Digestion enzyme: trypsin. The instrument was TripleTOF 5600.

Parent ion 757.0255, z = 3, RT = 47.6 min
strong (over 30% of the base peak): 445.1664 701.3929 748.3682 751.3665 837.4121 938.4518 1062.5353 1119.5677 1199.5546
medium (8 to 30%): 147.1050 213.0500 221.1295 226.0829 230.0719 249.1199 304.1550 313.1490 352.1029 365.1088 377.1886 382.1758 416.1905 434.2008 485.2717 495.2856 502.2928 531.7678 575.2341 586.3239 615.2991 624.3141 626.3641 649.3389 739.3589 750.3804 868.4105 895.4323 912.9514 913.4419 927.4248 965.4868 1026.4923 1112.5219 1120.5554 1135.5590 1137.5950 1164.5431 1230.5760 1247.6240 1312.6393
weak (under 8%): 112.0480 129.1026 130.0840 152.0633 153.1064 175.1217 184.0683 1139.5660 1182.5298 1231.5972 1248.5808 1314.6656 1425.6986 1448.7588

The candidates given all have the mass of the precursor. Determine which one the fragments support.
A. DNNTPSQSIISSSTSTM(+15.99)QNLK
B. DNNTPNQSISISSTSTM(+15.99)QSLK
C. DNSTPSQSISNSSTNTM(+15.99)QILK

Answer: A, DNNTPSQSIISSSTSTM(+15.99)QNLK. How many b and y ions does each candidate match? 9 for A, 2 for B and 0 for C.

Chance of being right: 0.99
Peak assignments: 502.2928 -> y4+, 750.3804 -> y6+ +TM(+15.99), 837.4121 -> y7+ +S, 938.4518 -> y8+ +T, 1112.5219 -> y10+ +SS, 1199.5546 -> y11+ +S, 1312.6393 -> y12+ +I, 912.9514 -> y17++, 445.1664 -> b4+, 129.1026 -> y1-H2O+, 130.0840 -> y1-NH3+, 485.2717 -> y4-NH3+, 1135.5590 -> y11-CH4SO+, 1182.5298 -> y11-NH3+, 1448.7588 -> y14-CH4SO+, 748.3682 -> y14-NH3++, 213.0500 -> b2-NH3+, 313.1490 -> internal NTP